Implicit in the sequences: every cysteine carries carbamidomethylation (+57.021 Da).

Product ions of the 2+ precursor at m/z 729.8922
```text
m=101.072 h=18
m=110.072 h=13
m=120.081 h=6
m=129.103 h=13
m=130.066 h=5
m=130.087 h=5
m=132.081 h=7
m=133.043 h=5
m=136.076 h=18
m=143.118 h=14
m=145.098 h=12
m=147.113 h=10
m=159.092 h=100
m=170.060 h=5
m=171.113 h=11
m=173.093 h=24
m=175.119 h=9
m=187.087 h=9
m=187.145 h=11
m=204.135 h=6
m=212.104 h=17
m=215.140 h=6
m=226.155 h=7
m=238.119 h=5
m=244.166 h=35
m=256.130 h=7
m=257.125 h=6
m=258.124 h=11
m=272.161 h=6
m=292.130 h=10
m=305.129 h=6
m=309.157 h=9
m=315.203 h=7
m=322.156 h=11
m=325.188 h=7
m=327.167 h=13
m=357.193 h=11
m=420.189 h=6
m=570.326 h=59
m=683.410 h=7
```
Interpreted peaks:
101.072  immonium Q
129.103  y1-H2O
130.087  y1-NH3
136.076  immonium Y
143.118  a2
145.098  int(TA-CO)
147.113  y1
159.092  immonium W
171.113  b2
173.093  int(TA)
226.155  y2-H2O
238.119  int(PGT-H2O)
244.166  y2
256.130  int(PGT)
257.125  int(QQ)
258.124  int(AW)
292.130  int(YQ)
315.203  y3
327.167  int(PGTA)
357.193  b3
420.189  int(YQQ)
570.326  y6
683.410  y7
Call: VAWYQQIPGTAPK (firm)
PTMs: none; Chemical formula: C69H103N17O18; Theoretical neutral mass: 1457.7667 Da; Mass error: +2.2 ppm; Matched intensity: 75%; From protein: Immmunoglobulin lambda light chain variable region (IGL, A0A0A1E9C4); Location: 54-66; Organism: Equus caballus; Neutral mass: 1457.770 Da

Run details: Biological source: Equus caballus. Synovial fluid treated with hyaluronidase and filtered; native or ProteoMiner-depleted; trypsin (plus Lys-C for depleted) digestion; nanoLC Q Exactive, 60, 90 or 120 min gradients. Conditions of this sample: material: synovial fluid; extract: native (no depletion). Protease used: trypsin. Measured on Q Exactive.